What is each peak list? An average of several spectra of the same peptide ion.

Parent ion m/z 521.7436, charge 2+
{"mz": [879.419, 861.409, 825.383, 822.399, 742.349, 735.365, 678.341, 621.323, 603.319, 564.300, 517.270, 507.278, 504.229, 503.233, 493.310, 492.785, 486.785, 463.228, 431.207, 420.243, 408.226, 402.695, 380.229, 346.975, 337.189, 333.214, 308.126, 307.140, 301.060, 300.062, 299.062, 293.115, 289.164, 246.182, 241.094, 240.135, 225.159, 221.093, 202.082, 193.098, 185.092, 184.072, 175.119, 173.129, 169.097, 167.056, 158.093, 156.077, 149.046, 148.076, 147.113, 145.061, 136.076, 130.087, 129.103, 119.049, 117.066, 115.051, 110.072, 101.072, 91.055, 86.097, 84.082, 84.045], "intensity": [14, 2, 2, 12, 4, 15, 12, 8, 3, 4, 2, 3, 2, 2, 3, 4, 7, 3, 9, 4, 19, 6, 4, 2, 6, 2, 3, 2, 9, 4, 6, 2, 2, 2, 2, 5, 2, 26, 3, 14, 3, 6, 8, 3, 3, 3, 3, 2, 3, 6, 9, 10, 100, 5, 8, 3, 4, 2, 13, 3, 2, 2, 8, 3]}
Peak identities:
- 84.082: imm(K-NH3)
- 115.051: int. GG
- 117.066: int. GS-CO
- 129.103: y1-H2O+
- 130.087: y1-NH3+
- 136.076: imm(Y)
- 145.061: int. GS
- 147.113: y1+
- 184.072: int. GSG-H2O
- 193.098: a2+
- 202.082: int. GSG
- 221.093: b2+
- 246.182: y2+
- 308.126: b3+
- 333.214: y3+
- 402.695: y10-H2O++
- 420.243: y4+
- 431.207: y11-H2O++
- 507.278: y5+
- 564.300: y6+
- 621.323: y7+
- 678.341: y8+
- 735.365: y9+
- 822.399: y10+
- 861.409: y11-H2O+
- 879.419: y11+
Candidate peptides:
#1 YGSGGGGSSSVK (99%)
Matched intensity: 65%
Taxon: Homo sapiens
Stretches of unproven order: none

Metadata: This one is from Homo sapiens. For these spectra the fragmentation method was HCD.